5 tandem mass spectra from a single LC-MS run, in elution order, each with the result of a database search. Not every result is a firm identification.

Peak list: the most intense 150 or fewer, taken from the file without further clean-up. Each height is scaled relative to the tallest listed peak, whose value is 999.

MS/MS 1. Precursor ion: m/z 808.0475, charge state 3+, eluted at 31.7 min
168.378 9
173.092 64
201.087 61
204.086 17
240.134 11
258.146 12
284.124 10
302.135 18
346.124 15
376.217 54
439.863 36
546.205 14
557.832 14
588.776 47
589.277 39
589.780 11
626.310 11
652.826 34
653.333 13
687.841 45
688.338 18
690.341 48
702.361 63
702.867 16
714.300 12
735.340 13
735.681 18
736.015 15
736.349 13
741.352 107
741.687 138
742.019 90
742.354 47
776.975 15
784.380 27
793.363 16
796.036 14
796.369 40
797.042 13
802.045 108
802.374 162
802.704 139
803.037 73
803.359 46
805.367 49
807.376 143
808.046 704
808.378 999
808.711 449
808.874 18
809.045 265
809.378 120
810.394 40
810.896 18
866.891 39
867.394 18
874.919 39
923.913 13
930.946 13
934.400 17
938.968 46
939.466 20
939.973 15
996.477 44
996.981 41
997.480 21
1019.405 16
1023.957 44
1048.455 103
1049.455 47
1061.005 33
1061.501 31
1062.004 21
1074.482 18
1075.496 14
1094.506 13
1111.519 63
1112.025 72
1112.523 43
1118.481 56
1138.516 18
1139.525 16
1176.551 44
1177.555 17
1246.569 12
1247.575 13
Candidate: AETEDKESEVKKNEDNAETQK, confident, 99%
Peak assignments:
- 376.22: y3
- 690.34: y6
- 805.37: y7
- 934.40: y8
- 1048.46: y9
- 1176.55: y10
- 588.78: y10++
- 652.83: y11++
- 702.36: y12++
- 810.39: y14++
- 874.92: y15++
- 938.97: y16++
- 996.48: y17++
- 1061.01: y18++
- 1111.52: y19++
- 741.35: y19+++
- 201.09: b2
- 302.14: b3
- 546.21: b5
- 1019.41: b9
- 1118.48: b10
- 1246.57: b11
- 687.84: b12++
- 866.89: b15++
- 923.91: b16++
- 1023.96: b18++
- 1074.48: b19++
- 1138.52: b20++
- 258.15: y2-NH3
- 284.12: b3-H2O
- 173.09: a2
- 802.05: prec-H2O+++
- 808.05: prec+++
- 346.12: internal-TED
- 589.28: y10++ iso1
- 589.78: y10++ iso2
- 653.33: y11++ iso1
- 688.34: b12++ iso1
- 702.87: y12++ iso1
- 741.69: y19+++ iso1
- 742.02: y19+++ iso2
- 742.35: y19+++ iso3
- 802.37: prec-H2O+++ iso1
- 802.70: prec-H2O+++ iso2
- 803.04: prec-H2O+++ iso3
- 808.38: prec+++ iso1
- 808.71: prec+++ iso2
- 809.05: prec+++ iso3
- 810.90: y14++ iso1
- 867.39: b15++ iso1
- 939.47: y16++ iso1
- 939.97: y16++ iso2
- 996.98: y17++ iso1
- 997.48: y17++ iso2
- 1049.46: y9 iso1
- 1061.50: y18++ iso1
- 1062.00: y18++ iso2
- 1112.03: y19++ iso1
- 1112.52: y19++ iso2
- 1177.56: y10 iso1
- 1247.58: b11 iso1

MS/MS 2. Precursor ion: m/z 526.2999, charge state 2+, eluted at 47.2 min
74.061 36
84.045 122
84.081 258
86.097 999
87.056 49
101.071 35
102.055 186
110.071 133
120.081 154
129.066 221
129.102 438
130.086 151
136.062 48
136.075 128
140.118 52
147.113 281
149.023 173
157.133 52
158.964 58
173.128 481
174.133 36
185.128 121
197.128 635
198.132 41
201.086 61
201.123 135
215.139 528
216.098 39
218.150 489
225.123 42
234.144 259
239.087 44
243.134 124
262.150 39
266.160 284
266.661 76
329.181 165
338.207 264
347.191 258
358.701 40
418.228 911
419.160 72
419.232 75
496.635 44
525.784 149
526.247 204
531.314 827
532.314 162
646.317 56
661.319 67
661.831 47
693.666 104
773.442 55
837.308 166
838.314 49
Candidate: unknown

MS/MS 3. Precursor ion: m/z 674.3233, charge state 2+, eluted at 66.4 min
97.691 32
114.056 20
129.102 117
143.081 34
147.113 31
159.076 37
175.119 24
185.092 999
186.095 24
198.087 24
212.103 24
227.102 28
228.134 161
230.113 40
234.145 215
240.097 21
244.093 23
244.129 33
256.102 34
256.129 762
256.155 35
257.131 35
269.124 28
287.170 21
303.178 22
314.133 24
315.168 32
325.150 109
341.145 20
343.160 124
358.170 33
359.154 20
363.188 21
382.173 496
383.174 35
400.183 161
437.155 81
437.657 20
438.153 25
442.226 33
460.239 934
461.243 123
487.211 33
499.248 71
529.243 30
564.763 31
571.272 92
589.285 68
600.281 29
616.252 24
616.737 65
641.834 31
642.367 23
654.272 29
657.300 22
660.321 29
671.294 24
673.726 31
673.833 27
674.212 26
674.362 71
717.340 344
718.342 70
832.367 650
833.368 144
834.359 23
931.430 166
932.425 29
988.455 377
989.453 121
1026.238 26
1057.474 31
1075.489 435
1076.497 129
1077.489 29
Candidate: not identified

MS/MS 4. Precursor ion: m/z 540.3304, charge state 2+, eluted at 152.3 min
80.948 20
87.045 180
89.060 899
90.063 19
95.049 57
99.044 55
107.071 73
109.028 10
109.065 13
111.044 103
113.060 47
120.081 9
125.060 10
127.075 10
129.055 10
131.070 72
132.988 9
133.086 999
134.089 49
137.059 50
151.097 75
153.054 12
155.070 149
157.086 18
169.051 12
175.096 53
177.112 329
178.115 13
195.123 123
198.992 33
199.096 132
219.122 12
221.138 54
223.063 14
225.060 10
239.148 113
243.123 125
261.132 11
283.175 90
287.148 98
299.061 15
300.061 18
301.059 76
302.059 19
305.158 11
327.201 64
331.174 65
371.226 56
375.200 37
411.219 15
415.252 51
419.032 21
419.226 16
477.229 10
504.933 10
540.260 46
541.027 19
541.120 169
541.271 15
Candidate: no confident match

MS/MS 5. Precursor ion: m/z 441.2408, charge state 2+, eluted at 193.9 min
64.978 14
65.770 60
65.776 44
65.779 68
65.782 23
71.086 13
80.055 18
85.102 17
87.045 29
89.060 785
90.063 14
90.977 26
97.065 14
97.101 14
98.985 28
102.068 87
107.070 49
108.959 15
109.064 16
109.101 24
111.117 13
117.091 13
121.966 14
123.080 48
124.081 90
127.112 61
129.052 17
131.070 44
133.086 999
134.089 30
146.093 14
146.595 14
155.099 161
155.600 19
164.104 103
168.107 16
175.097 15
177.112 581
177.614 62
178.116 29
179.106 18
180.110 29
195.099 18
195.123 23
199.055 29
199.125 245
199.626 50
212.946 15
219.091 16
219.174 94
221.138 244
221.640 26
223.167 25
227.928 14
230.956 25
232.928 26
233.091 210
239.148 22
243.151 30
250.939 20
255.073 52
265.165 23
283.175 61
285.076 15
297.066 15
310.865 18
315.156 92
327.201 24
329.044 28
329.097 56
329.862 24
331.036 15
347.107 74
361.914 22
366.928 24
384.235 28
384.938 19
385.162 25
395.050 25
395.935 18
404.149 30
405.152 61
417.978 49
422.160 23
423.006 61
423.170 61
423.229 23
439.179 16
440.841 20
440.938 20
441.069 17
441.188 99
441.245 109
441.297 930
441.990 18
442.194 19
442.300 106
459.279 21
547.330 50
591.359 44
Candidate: no peptide assigned

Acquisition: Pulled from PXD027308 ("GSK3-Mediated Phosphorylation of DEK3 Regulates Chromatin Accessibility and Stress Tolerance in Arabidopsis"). Species: Arabidopsis thaliana. Sample conditions: material: seedling nuclei; time: 10 days old; genotype: DEK3 T313A-GFP (phospho-null); treatment: GFP immunoprecipitation; extract: anti-GFP pull-down of cross-linked nuclear extract. The peptides result from digestion with trypsin. How were the spectra acquired? On Q Exactive, using HCD.